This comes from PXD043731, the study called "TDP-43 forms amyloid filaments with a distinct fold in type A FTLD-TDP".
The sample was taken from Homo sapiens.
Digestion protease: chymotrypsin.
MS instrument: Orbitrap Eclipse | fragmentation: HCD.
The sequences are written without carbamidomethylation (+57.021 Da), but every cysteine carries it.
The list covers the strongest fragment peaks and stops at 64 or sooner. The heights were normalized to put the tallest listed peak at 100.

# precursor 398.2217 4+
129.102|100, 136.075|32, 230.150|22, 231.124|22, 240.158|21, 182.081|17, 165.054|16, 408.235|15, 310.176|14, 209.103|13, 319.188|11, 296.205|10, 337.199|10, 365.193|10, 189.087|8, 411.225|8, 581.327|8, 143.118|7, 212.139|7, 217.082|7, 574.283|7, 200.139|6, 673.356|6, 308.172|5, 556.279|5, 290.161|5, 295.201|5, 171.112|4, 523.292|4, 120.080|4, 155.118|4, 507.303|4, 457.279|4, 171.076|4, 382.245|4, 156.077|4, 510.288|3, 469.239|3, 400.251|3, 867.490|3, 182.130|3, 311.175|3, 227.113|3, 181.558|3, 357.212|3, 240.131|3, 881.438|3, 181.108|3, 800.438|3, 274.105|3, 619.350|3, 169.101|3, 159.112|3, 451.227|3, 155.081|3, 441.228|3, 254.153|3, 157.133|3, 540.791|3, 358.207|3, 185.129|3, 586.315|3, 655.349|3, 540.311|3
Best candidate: AKHAVSEGTKAVTKY
How sure: confident
Other possibilities: n/a
Mods: none
Formula: C70H116N20O22
Calculated mass: 1588.8573 Da
Precursor error: +0.2 ppm
Explained intensity: 32%
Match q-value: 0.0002
Residues the ladder does not order: A1-K2, S6-E7, G8-T9
Annotated peaks: Y immonium at 136.075, b_3++ at 169.101, y_1 at 182.081, b_2-H2O at 182.130, b_2 at 200.139, b_5++ at 254.153, internal-SEG at 274.105, internal-HAV at 308.172, y_2 at 310.176, b_3-H2O at 319.188, b_3 at 337.199, internal-GTKA at 358.207, internal-TKAV at 400.251, b_4 at 408.235, y_3 at 411.225, b_9++ at 441.228, b_5 at 507.303, y_4 at 510.288, b_11++ at 540.791, y_5 at 581.327, y_8 at 867.490, b_9 at 881.438